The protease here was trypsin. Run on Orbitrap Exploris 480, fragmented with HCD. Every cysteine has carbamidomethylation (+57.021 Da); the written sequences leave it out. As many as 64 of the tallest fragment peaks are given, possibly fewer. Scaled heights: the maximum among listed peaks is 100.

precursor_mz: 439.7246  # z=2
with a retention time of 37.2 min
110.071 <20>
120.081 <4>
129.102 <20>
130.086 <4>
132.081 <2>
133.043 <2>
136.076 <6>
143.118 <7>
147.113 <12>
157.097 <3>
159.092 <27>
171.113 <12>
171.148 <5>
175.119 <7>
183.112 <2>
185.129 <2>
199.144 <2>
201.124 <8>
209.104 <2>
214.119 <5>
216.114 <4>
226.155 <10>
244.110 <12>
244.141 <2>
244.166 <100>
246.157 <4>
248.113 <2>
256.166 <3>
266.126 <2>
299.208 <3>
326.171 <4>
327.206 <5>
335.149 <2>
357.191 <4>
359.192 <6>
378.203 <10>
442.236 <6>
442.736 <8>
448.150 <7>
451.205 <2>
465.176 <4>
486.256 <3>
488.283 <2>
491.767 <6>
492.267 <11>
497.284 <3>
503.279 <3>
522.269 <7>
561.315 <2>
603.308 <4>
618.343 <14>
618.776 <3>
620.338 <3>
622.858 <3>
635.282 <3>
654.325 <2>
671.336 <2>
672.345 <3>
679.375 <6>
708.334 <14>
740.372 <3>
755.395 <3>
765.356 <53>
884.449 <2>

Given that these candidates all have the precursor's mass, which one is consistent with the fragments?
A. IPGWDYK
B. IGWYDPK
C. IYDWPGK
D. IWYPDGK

Candidate B.

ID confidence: near certain, 99%
Identified fragments: 244.17 is y2, 765.36 is y6, 159.09 is Imm-W, 129.10 is y1-H2O, 708.33 is y5, 147.11 is y1, 171.11 is b2, 226.16 is y2-H2O, 143.12 is a2, 136.08 is Imm-Y, 359.19 is y3, 465.18 is internal-WYD, 357.19 is b3, 130.09 is y1-NH3, 635.28 is b5